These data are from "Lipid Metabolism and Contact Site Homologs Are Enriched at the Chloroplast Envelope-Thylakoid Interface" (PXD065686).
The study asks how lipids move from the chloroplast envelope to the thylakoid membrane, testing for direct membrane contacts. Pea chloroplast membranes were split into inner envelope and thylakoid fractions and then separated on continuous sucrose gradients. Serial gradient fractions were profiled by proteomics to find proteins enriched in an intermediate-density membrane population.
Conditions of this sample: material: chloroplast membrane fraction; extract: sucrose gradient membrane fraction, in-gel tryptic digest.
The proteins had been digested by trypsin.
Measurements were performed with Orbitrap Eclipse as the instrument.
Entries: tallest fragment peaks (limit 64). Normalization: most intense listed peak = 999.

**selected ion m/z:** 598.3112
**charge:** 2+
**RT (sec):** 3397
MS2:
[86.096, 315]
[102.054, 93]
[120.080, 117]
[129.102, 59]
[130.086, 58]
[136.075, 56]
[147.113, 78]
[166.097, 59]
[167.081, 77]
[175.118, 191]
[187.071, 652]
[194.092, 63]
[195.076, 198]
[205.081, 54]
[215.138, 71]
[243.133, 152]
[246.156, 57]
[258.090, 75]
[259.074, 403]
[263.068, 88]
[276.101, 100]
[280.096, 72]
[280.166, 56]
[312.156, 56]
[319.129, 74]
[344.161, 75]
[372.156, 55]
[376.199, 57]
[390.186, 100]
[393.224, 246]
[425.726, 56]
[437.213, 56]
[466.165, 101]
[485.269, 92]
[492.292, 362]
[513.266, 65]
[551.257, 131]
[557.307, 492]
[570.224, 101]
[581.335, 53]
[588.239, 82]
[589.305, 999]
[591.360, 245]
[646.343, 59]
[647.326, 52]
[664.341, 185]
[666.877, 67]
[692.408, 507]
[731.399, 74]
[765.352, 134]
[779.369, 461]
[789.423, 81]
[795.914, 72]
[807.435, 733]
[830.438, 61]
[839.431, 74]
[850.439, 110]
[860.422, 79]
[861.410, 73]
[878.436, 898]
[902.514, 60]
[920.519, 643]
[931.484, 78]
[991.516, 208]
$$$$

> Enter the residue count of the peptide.
Residue count: 10.

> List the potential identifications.
QM[Oxidation]IDTVVFAR (99%)

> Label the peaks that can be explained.
precursor-18^2 at 589.305 | y7 at 807.435 | y8 at 920.519 | y6 at 692.408 | b2-17 at 259.074 | y4 at 492.292 | imm(L/I) at 86.096 | y3 at 393.224 | y5 at 591.360 | y1 at 175.118 | imm(F) at 120.080 | b2 at 276.101 | y7-18 at 789.423 | b2-18 at 258.090 | y8-18 at 902.514 | y3-17 at 376.199 | y2 at 246.156 | b3-17 at 372.156

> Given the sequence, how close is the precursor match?
The expected m/z is 598.3106, making the error +1.0 ppm.

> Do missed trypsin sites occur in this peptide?
No.